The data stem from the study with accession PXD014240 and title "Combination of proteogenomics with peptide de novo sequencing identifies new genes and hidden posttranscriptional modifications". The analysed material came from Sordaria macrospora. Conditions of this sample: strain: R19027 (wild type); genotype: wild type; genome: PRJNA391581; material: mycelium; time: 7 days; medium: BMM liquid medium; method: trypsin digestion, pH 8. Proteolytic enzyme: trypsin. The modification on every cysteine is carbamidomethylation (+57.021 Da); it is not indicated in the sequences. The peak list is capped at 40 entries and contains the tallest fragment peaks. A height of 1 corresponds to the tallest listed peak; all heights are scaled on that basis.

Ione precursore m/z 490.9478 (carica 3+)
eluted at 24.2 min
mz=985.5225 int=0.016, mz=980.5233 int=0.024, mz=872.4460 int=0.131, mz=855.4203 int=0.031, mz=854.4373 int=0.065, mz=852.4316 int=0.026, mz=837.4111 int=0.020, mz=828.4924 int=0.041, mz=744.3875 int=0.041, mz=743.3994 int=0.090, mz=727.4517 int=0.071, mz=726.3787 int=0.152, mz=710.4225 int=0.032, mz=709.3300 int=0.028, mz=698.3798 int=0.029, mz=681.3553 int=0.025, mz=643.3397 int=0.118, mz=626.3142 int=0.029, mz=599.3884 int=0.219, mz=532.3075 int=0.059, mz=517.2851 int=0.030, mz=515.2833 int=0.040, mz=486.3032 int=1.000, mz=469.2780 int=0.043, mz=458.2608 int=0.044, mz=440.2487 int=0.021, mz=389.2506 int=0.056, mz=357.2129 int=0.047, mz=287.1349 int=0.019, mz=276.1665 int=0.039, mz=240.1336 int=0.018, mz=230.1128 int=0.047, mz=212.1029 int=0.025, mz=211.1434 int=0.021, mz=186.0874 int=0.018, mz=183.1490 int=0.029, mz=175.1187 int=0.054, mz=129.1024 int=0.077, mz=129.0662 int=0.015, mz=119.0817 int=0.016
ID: KEVTGQTQLPLTR
Match confidence: 0.99
Formula: C63H111N19O21
Theoretical neutral mass: 1469.8202 Da
Protein's organism: Sordaria macrospora
Peak assignments:
y_1: 175.1187
internal LP-CO: 183.1490
internal GQ: 186.0874
internal LP: 211.1434
internal QT-H2O: 212.1029
internal QT: 230.1128
b_2-H2O: 240.1336
y_2: 276.1665
internal TGQ: 287.1349
b_3: 357.2129
y_3: 389.2506
b_4-H2O: 440.2487
b_4: 458.2608
y_4-NH3: 469.2780
y_4: 486.3032
b_5: 515.2833
y_5: 599.3884
b_6-NH3: 626.3142
b_6: 643.3397
y_6-NH3: 710.4225
b_7-H2O: 726.3787
y_6: 727.4517
b_7: 744.3875
y_7: 828.4924
b_8-H2O: 854.4373
b_8-NH3: 855.4203
b_8: 872.4460
b_9: 985.5225